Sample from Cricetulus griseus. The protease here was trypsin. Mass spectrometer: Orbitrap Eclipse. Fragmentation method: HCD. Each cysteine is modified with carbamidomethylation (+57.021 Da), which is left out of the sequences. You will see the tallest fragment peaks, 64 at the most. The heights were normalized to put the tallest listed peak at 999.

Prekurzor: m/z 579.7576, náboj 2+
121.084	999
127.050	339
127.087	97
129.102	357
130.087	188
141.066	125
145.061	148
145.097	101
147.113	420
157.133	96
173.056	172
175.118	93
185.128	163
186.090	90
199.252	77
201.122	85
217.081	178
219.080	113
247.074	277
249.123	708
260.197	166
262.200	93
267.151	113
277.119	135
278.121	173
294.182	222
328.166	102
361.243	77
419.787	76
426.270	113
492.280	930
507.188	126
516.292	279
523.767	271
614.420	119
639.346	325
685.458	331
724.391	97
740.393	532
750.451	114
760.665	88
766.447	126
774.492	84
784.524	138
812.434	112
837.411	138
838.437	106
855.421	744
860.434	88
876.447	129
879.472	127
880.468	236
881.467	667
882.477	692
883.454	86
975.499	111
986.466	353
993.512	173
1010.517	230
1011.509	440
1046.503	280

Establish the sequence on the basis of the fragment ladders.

Neutral mass 1157.501 Da (precursor m/z 579.7576, 2+).

y-ion series, C-terminus onward, starting at 19.018 (water plus a proton):
y1 147.113: +128.095 = K
y2 294.182: +147.069 = F
y4 492.280: +198.098 = tentatively P + T, order unknown
y5 639.346: +147.066 = F
y6 740.393: +101.047 = T
y7 855.421: +115.028 = D
y8 986.466: +131.045 = M
From the last y ion to the intact peptide (MH+): 172.04 = tentatively D + G, order unknown

These steps get as far as [gap 172.04]MDTF[gap 198.098]FK, leaving the gaps open.

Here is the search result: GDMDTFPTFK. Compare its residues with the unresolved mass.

172.04: GD, 172.048 by calculation
198.098: PT, 198.100 by calculation
The whole peptide comes to 1157.506 Da, against 1157.501 measured.

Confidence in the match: 99%
Peak assignments:
y(4)+: 492.28
y(7)+: 855.42
y(6)+: 740.39
y(1)+: 147.11
y(1)-H2O+: 129.10
y(8)+: 986.47
y(5)+: 639.35
y(2)+: 294.18
y(1)-NH3+: 130.09
b(2)+: 173.06
a(2)+: 145.06
y(7)-H2O+: 837.41